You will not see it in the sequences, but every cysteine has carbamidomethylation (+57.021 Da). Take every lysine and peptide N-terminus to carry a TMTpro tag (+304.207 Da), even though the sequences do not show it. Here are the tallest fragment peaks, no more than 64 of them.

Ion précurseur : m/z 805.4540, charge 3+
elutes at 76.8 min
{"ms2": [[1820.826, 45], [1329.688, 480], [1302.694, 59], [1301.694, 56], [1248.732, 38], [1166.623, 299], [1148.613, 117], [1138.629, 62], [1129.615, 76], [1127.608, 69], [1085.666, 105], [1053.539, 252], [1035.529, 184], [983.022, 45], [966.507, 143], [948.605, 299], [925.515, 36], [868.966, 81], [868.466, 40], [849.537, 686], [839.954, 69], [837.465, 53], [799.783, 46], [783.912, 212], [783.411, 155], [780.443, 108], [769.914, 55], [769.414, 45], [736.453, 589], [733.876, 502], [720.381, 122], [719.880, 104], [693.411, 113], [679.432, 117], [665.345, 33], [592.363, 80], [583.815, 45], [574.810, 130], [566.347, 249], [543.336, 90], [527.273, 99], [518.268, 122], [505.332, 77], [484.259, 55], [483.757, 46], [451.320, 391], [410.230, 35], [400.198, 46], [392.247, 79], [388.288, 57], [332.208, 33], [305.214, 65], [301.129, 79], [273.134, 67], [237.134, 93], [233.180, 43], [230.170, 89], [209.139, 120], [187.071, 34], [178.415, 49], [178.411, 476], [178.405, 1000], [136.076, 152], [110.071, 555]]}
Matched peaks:
m/z 451.320: y1+
m/z 566.347: y2+
m/z 679.432: y3+
m/z 736.453: y4+
m/z 849.537: y5+
m/z 948.605: y6+
m/z 1085.666: y7+
m/z 543.336: y7++
m/z 1248.732: y8+
m/z 392.247: b1+
m/z 505.332: b2+
m/z 592.363: b3+
m/z 693.411: b4+
m/z 780.443: b5+
m/z 837.465: b6+
m/z 966.507: b7+
m/z 1053.539: b8+
m/z 1166.623: b9+
m/z 1329.688: b10+
m/z 733.876: b11++
m/z 783.411: b12++
m/z 839.954: b13++
m/z 868.466: b14++
m/z 1035.529: b8-H2O+
m/z 1148.613: b9-H2O+
m/z 1138.629: a9+
m/z 1301.694: a10+
m/z 799.783: precursor-NH3+++
m/z 187.071: internal-GE
m/z 209.139: internal-HV-CO
m/z 237.134: internal-HV
m/z 273.134: internal-YH-CO
m/z 301.129: internal-YH
m/z 400.198: internal-YHV
m/z 110.071: imm H
m/z 136.076: imm Y
m/z 305.214: tag ion
m/z 783.912: b12++ iso1
m/z 868.966: b14++ iso1
m/z 1302.694: a10+ iso1
Rank 1: SLSTSGESLYHVLGLDK, 0.99
Molecular formula: C95[13C]14H178N22[15N]4O34 | Calculated mass: 2413.3350 Da | Precursor error: +2.1 ppm | Explained intensity: 71% | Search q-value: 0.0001 | Taxon: Homo sapiens | Neutral mass: 2413.340 Da

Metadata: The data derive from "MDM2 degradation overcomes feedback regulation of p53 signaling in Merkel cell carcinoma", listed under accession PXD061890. The sample comes from Homo sapiens. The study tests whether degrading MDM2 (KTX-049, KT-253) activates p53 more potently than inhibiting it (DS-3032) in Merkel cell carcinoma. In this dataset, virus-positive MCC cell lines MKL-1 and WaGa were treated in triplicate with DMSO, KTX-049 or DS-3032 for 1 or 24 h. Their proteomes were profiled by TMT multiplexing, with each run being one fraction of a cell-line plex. Cells lysed in 8 M urea/EPPS, reduced (TCEP), alkylated (iodoacetamide), methanol-chloroform precipitated, trypsin digested, TMT labelled and fractionated; analysed on Orbitrap Fusion Lumos. Protein digestion was performed with trypsin. Mass spectrometer: Orbitrap Fusion Lumos. Fragmentation method: HCD.